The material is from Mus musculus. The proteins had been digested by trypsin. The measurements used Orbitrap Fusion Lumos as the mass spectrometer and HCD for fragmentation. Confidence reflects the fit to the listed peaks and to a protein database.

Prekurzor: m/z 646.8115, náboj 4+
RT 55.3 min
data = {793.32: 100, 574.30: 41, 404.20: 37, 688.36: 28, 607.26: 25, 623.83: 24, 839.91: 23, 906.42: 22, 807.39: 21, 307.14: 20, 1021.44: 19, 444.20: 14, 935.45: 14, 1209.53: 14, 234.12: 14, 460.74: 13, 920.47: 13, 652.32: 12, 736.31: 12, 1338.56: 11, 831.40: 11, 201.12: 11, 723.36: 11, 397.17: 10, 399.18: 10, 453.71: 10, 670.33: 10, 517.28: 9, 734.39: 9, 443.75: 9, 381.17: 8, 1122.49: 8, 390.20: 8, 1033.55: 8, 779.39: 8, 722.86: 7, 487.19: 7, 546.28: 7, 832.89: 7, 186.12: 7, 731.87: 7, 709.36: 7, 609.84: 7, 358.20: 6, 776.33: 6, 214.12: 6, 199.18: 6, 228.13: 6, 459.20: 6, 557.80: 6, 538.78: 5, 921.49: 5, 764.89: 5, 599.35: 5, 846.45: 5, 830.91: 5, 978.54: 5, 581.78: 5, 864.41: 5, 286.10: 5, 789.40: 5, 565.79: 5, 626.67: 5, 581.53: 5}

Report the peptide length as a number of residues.
It contains 22 residues.

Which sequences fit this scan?
#1 NFHASIHILNVESTDIGEYHC(+57.02)K - confident, 99%

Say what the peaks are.
int. NV-CO at 186.12, int. SI at 201.12, int. NV at 214.12, int. LN at 228.13, a2 at 234.12, y2 at 307.14, b3-H2O at 381.17, y6^2 at 397.17, b3 at 399.18, b7^2 at 404.20, y3 at 444.20, y7^2 at 453.71, b8^2 at 460.74, int. GEYH at 487.19, b9^2 at 517.28, b10-NH3^2 at 565.79, b10^2 at 574.30, y20^4 at 581.53, y20^4 M+1 at 581.78, y4 at 607.26, b11^2 at 623.83, b6-H2O at 652.32, b6 at 670.33, b12^2 at 688.36, b13-H2O^2 at 722.86, b13-NH3^2 at 723.36, b13^2 at 731.87, y5 at 736.31, y13^2 at 776.33, a7 at 779.39, y6 at 793.32, b7 at 807.39, b15-H2O^2 at 830.91, b15-NH3^2 at 831.40, y14^2 at 832.89, b15^2 at 839.91, y7 at 906.42, b8 at 920.47, y8 at 1021.44, b9 at 1033.55, y9 at 1122.49, y10 at 1209.53, y11 at 1338.56